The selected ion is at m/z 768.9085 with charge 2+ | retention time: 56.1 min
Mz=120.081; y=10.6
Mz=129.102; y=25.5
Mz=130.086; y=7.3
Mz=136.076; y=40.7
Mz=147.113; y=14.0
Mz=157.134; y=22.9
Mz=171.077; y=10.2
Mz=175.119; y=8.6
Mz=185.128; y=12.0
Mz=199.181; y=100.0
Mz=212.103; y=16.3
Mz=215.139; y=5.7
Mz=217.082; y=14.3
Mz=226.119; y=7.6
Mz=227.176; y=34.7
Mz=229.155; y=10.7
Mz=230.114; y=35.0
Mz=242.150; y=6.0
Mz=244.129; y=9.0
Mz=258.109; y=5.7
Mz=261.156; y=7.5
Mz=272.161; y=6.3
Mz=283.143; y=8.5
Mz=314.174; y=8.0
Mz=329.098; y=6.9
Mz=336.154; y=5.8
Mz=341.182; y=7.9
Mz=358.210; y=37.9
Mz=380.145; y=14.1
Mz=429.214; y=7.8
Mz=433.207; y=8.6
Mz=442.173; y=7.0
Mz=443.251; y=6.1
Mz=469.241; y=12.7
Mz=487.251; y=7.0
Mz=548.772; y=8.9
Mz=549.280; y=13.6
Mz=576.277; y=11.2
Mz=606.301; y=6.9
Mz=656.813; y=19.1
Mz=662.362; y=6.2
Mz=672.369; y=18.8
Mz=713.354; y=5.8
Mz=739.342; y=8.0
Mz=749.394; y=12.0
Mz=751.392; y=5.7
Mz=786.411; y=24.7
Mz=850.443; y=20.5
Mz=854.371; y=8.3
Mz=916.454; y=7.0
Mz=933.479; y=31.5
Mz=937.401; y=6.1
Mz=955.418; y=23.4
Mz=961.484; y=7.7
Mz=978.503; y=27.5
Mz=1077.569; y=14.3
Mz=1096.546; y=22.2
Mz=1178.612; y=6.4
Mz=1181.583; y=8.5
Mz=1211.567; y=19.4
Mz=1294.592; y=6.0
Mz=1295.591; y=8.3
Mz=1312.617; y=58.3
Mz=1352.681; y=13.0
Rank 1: AISSTVQTSLGPYGR
Est. probability: 0.99
Modified residues: none | Chemical formula: C66H109N19O23 | Mass error: +5.3 ppm | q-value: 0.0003 | Neutral mass: 1535.802 Da
Labelled peaks:
136.08,immonium Y
157.13,a2
175.12,y1
185.13,b2
272.16,b3
341.18,b4-H2O
549.28,y5
662.36,y6
749.39,y7
850.44,y8
978.50,y9
1077.57,y10
1178.61,y11
1352.68,y13
Probable co-eluting peptide: LITDYFNGKEPNK (2+), giving y1 147.11, b2 227.18, y2 261.16, y3 358.21, b4 443.25, y4 487.25, y6 672.37, y7 786.41, y8 933.48, y9 1096.55, b10 1181.58, y10 1211.57, y11 1312.62

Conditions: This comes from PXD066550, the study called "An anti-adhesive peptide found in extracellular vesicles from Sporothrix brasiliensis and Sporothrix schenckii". Sample origin: Sporothrix sp. EVs lyophilized, bead-lysed in 8 M urea, reduced (DTT), alkylated (iodoacetamide), trypsin-digested, stage-tip desalted; nanoLC C18 90-min gradient on Orbitrap Exploris 480, DDA with HCD. The proteins had been digested by trypsin. Acquisition details: instrument Orbitrap Exploris 480, fragmentation HCD.